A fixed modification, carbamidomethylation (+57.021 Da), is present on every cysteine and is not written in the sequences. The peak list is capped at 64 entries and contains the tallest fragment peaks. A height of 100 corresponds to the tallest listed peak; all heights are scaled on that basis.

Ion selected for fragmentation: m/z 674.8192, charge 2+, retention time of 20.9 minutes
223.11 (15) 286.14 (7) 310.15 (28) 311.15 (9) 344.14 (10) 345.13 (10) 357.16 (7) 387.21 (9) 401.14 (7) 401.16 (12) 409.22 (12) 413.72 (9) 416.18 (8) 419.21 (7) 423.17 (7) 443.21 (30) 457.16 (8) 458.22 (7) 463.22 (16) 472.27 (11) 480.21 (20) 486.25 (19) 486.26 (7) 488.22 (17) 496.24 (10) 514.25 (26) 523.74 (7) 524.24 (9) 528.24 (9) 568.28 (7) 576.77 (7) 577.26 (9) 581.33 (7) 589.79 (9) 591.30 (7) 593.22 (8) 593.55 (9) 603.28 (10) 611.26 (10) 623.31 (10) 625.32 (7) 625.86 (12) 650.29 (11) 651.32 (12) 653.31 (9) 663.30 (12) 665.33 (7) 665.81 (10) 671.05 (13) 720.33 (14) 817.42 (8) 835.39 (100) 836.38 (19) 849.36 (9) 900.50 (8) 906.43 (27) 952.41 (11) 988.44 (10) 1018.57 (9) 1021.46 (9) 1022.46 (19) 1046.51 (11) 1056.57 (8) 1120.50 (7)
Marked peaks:
y3	310.15
int(DID)	344.14
y4	409.22
b4	443.21
b5-H2O	496.24
b5	514.25
y5	524.24
y6	623.31
int(PDVDVH)	663.30
prec-H2O²⁺	665.81
y7-H2O	720.33
y8	835.39
y9	906.43
y10	1021.46
Proposed sequence: VDIDAPDVDVHGP, probability 99%
Formula: C58H89N15O22 | Calculated mass: 1347.6307 Da | Bond coverage: 7 of 12 | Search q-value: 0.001 | Species: Homo sapiens | Peptide ends: one end was not made by the enzyme | Stretches of unproven order: V1-I3, P6-D7, H11-P13

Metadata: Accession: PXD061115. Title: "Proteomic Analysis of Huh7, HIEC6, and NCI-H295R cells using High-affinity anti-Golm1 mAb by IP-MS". Species of origin: Homo sapiens. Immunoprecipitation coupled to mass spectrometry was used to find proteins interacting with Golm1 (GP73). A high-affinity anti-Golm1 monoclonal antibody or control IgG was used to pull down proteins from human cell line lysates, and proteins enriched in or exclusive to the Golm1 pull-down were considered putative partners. Conditions of this sample: strain: HIEC-6; treatment: anti-Golm1 (GP73) antibody pull-down; extract: immunoprecipitation. Digest: trypsin. The mass spectrometer used for acquisition was Bruker Daltonics timsTOF series.